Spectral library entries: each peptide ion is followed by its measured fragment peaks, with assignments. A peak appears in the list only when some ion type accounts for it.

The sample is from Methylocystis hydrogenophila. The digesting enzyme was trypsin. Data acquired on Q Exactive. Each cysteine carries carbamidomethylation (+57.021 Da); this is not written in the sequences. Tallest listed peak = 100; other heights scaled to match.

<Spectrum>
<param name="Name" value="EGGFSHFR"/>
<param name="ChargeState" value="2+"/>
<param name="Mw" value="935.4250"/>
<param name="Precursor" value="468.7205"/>
<mz_values>84.05 102.06 110.07 120.08 159.08 169.06 175.12 187.07 273.64 322.19 347.18 375.69 404.20 459.25 459.71 546.28 693.34 750.37 807.39</mz_values>
<intensity_values>8 11 12 100 4 12 20 5 16 25 8 11 21 25 73 45 5 7 7</intensity_values>
<ann>"immonium E-H2O" "a1" "immonium H" "immonium F" "a2" "b2-H2O" "y1" "b2" "y4^2" "y2" "y5^2" "y6^2" "y7^2" "y3" "p-H2O^2" "y4" "y5" "y6" "y7"</ann>
</Spectrum>
Chance of being right: 99%

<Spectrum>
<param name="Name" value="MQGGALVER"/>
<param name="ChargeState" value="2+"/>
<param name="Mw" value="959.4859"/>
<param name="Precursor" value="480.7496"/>
<mz_values>72.08 84.05 86.10 104.05 175.12 243.08 260.11 289.13 294.18 304.16 317.13 403.23 406.22 516.31 644.38 701.39 812.43 829.45</mz_values>
<intensity_values>13 4 16 85 13 16 19 7 20 7 4 10 23 8 8 100 19 13</intensity_values>
<ann>"immonium V" "immonium E-H2O" "immonium L/I" "immonium M" "y1" "b2-NH3" "b2" "a3" "y5^2" "y2" "b3" "y3" "y8-H2O^2" "y4" "y6" "y7" "y8-NH3" "y8"</ann>
</Spectrum>
Chance of being right: 99%

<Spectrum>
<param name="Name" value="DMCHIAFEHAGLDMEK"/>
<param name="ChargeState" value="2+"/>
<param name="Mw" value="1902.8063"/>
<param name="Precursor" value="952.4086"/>
<mz_values>133.04 407.11 407.20 516.17 522.22 544.16 629.25 657.25 692.32 728.28 749.32 763.37 829.38 875.35 879.36 894.90 900.42 943.90 1004.40 1029.47 1141.46 1176.54 1247.57 1360.66</mz_values>
<intensity_values>12 15 24 35 21 92 24 59 35 35 40 32 18 15 21 15 33 18 16 16 13 39 100 36</intensity_values>
<ann>"immonium C(cam)" "b3" "y3" "a4" "y4" "b4" "a5" "b5" "y6" "b6" "b13^2" "y7" "y14^2" "b7" "b15^2" "y15^2" "y8" "p-NH3^2" "b8" "y9" "b9" "y10" "y11" "y12"</ann>
</Spectrum>
Chance of being right: 99%

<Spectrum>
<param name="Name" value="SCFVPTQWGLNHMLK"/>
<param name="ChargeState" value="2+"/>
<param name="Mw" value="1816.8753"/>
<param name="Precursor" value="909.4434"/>
<mz_values>129.10 220.08 248.07 309.16 327.17 391.24 395.14 466.21 494.21 528.30 642.34 654.33 662.85 812.44 998.52 1109.56 1227.63 1306.68 1307.66 1324.68 1423.75 1570.82</mz_values>
<intensity_values>5 4 54 4 4 3 64 7 6 7 6 4 22 12 15 4 6 6 12 100 7 4</intensity_values>
<ann>"y1-H2O" "a2" "b2" "internal-PTQ-H2O" "internal-PTQ" "y3" "b3" "a4" "b4" "y4" "y5" "y11-NH3^2" "y11^2" "y7" "y8" "y9-NH3" "y10" "y11-H2O" "y11-NH3" "y11" "y12" "y13"</ann>
</Spectrum>
Chance of being right: 99%